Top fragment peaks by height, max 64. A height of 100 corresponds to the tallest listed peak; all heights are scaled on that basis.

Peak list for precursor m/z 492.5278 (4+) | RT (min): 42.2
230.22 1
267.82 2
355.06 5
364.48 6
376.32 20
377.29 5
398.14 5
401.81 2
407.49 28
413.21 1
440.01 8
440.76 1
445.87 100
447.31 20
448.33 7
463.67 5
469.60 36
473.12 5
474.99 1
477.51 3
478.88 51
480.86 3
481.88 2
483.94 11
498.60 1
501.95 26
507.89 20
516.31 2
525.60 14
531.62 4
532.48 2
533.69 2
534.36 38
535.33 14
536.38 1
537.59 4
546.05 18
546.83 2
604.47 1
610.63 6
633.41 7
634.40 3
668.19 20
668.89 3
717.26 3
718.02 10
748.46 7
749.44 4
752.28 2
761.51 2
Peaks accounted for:
  376.32 y_1 +K(+229.16)
  447.31 y_2 +A
  534.36 y_3 +S
  267.82 y_3(2+)
  633.41 y_4 +V
  748.46 y_5 +D
  507.89 y_7(2+) +HE
  477.51 b_6(2+)
  546.05 b_7(2+) +H
  407.49 b_8(3+) +E
  668.19 b_9(2+) +D
  445.87 b_9(3+)
  478.88 b_10(3+) +V
  516.31 y_3-H2O
  377.29 y_1 M+1
  448.33 y_2 M+1
  535.33 y_3 M+1
  634.40 y_4 M+1
Assignment: (+229.16)-RGPLWNHEDVSAK(+229.16) (confidence 99%)
Theoretical neutral mass: 1966.0790 Da; Mass error: +1.6 ppm; Bond coverage: 7 of 12; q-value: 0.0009; Source protein: Protein furry homolog-like (FRYL, O94915); Order taken from the database: R1-N6

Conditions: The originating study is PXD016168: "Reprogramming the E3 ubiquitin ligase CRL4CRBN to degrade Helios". This sample is of Homo sapiens origin. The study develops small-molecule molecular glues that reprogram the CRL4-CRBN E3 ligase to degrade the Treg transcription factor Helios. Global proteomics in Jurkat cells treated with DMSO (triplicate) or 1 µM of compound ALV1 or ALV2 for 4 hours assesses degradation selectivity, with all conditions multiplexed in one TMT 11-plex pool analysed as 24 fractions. The sample: run type: fraction series; strain: Jurkat; material: cells; health: T-cell acute lymphoblastic leukemia cell line; time: 4 hours; tmt channels: vehicle (DMSO) x3, ALV1 1 µM, ALV2 1 µM; fraction: 7. Enzymatic digestion was performed using trypsin. The spectra come from Orbitrap Fusion Lumos, and fragmentation was by CID. MS2 resolution: low (0.5 m/z tolerance).